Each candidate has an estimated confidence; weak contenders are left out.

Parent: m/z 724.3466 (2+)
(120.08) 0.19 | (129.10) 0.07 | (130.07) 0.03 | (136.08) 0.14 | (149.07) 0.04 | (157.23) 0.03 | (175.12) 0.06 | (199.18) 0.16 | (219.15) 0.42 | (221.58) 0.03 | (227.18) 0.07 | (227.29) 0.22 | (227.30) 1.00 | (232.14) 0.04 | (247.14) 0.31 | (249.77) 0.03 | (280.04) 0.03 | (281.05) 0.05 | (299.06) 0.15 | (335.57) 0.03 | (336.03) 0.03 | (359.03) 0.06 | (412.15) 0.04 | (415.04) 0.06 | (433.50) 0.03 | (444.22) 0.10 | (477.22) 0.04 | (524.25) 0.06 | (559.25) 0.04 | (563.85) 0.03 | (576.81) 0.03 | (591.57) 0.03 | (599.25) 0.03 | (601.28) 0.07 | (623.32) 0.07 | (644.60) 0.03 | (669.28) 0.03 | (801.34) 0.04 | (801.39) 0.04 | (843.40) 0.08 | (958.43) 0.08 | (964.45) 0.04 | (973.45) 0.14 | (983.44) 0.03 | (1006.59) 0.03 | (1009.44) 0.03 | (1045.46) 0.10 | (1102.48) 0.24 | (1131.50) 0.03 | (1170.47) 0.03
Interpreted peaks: Imm-F (120.08); Imm-Y (136.08); y1 (175.12); a2 (219.15); y2 (232.14); b2 (247.14); y4 (524.25); y11^2 (601.28); y5 (623.32); y7 (843.40); y8 (958.43); y9 (1045.46); y10 (1102.48)
Top candidate: FVVGSDGYVYEGR
ID confidence: very strong
Mods: none
Chemical formula: C66H94N16O21
Calculated mass: 1446.6779 Da
Error: +0.5 ppm
Intensity explained: 38%
Bonds covered: 9 of 12
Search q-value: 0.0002
From protein: N-acetylmuramoyl-L-alanine amidase (PGLYRP2, Q96PD5)
Residues: 449-461
Cleavage: one end was not made by the enzyme

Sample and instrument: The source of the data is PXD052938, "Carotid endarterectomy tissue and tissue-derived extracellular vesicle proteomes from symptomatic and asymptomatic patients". The analysed material came from Homo sapiens. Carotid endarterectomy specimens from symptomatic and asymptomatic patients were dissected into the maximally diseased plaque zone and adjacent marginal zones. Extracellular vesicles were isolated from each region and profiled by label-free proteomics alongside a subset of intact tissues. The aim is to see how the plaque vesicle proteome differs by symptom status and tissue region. Proteolysis: trypsin. The mass spectrometer used was Orbitrap Exploris 480, with HCD as the fragmentation method.